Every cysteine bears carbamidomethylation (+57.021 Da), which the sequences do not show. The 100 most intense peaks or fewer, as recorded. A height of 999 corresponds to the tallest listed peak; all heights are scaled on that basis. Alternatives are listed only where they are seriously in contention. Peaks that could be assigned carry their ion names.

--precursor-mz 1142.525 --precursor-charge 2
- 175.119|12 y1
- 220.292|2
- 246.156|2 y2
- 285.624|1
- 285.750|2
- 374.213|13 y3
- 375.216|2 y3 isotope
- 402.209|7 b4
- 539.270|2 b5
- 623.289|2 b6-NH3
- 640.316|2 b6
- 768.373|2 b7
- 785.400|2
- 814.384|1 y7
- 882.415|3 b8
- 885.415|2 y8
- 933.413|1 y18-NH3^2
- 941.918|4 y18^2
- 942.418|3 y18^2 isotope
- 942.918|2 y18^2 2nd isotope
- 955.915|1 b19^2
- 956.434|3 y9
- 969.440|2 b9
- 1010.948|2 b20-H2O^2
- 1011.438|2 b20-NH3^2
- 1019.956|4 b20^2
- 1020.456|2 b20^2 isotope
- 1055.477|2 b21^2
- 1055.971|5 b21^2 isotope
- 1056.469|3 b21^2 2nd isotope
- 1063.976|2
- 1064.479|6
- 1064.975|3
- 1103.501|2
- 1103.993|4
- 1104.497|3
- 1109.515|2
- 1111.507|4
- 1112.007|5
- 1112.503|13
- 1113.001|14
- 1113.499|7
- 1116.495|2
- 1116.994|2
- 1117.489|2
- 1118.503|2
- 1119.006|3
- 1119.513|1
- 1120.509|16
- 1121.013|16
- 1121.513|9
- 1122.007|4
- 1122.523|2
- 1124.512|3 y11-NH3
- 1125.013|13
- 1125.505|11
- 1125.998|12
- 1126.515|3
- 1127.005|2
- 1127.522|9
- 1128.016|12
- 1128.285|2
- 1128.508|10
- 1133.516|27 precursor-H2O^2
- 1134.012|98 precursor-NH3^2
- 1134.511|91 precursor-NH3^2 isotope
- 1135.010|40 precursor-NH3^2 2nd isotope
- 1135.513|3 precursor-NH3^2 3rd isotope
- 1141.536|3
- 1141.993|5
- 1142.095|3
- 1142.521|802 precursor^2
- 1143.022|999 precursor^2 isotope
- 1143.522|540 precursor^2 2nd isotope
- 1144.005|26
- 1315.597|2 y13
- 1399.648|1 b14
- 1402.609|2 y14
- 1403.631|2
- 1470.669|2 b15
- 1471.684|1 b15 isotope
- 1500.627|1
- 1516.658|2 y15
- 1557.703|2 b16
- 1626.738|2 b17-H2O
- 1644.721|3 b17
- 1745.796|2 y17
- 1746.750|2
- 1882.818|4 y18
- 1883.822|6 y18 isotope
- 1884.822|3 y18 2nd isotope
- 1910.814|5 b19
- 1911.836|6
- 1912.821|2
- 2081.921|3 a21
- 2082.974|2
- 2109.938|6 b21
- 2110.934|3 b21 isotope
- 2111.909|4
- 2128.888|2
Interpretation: SGTRHTQNSSSGQAASSHEQAR
Estimated confidence: near certain
Close rivals: none close
Elemental formula: C87H142N36O37 | Theoretical neutral mass: 2283.0337 Da | Matched intensity: 91% | Cleavages seen: 14 of 21 | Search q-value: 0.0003 | From protein: Filaggrin (FLG, P20930) | Position in protein: 680-701 | Species: Homo sapiens

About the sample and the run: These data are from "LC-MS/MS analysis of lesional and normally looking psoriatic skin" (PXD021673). The sample was sourced from Homo sapiens. Conditions of this sample: material: healthy skin; clinical group: healthy volunteer. Proteolysis was carried out with trypsin. Run on Q Exactive, fragmented with HCD.